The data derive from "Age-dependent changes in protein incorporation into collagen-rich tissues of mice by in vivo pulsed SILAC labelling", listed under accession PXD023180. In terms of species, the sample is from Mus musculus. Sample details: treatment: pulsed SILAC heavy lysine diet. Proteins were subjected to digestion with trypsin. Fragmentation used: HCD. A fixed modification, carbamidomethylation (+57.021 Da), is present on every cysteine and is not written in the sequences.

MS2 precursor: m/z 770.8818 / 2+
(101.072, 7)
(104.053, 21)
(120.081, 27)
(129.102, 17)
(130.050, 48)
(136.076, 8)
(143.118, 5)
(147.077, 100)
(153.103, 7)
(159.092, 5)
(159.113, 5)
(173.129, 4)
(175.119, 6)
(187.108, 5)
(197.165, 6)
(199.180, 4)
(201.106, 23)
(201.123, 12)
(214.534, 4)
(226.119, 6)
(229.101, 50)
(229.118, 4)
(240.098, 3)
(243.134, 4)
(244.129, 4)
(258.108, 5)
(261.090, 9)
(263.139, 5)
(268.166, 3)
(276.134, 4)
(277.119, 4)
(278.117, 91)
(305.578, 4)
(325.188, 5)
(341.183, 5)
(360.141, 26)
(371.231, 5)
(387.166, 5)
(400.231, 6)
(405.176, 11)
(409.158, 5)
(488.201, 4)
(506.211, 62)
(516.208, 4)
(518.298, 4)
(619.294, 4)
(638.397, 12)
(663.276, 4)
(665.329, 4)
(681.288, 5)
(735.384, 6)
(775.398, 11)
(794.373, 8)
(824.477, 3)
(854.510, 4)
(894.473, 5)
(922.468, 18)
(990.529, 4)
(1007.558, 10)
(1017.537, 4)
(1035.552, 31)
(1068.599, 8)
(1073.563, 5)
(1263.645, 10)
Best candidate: KIEFEQFLPMMQ
Assignment confidence: confident
Modified residues: none
Molecular formula: C71H109N15O19S2
Monoisotopic mass: 1539.7466 Da
Precursor mass error: +1.6 ppm
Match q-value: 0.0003
Species: Mus musculus
Measured neutral mass: 1539.749 Da
Peptide ends: one end was not made by the enzyme
Fragment ions: 147.08 = y1 | 278.12 = y2 | 506.21 = y4 | 229.10 = int. PM | 130.05 = y1-NH3 | 1035.55 = b8 | 120.08 = imm F | 360.14 = int. PMM | 201.11 = int. PM-CO | 104.05 = imm M | 922.47 = b7 | 775.40 = b6 | 405.18 = int. FEQ | 1007.56 = a8 | 1263.65 = b10 | 261.09 = y2-NH3 | 101.07 = imm Q | 387.17 = int. FEQ-H2O | 894.47 = a7 | 258.11 = int. EQ | 409.16 = y3 | 371.23 = b3 | 619.29 = y5 | 277.12 = int. EF | 1017.54 = b8-H2O | 276.13 = int. QF | 243.13 = int. IE | 518.30 = b4 | 488.20 = y4-H2O | 240.10 = int. EQ-H2O